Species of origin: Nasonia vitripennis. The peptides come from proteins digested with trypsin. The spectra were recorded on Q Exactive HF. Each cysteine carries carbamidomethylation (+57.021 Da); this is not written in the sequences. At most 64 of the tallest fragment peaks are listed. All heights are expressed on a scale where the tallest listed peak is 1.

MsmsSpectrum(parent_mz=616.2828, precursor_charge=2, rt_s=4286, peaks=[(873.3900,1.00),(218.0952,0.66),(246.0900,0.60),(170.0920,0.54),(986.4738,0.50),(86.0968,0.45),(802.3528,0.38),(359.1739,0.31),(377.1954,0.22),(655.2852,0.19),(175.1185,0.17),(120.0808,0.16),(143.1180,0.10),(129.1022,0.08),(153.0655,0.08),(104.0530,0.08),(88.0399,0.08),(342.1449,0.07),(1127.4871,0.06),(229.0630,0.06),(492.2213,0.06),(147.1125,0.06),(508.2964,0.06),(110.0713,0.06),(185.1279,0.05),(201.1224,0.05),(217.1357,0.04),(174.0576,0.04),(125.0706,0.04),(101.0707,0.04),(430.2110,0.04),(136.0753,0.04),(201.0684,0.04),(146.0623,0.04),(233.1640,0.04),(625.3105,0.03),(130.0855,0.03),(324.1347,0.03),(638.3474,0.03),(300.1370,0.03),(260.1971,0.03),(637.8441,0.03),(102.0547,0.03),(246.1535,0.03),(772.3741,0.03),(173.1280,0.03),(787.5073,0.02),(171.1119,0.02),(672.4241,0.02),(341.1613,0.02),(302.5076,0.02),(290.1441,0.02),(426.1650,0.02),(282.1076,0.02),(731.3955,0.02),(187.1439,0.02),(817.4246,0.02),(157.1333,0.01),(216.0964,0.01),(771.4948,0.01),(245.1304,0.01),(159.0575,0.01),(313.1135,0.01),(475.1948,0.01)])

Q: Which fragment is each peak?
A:
- 175.12: y1
- 246.15: y2
- 377.20: y3
- 492.22: y4
- 655.29: y5
- 802.35: y6
- 873.39: y7
- 986.47: y8
- 246.09: b2
- 359.17: b3
- 430.21: b4
- 475.19: y4-NH3
- 229.06: b2-NH3
- 341.16: b3-H2O
- 342.14: b3-NH3
- 218.10: a2
- 157.13: int. IA-CO
- 185.13: int. IA
- 217.14: int. MI-CO
- 245.13: int. MI
- 426.17: int. FYD
- 86.10: imm L/I
- 88.04: imm D
- 104.05: imm M
- 120.08: imm F
- 136.08: imm Y

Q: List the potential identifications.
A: NMIAFYDMAR
Conf.: 99%

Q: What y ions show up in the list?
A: y1, y2, y3, y4, y5, y6, y7 and y8.

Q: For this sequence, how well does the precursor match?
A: The mass error is -1.2 ppm, as the calculated m/z is 616.2836.

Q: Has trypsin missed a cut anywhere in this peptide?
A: It has none.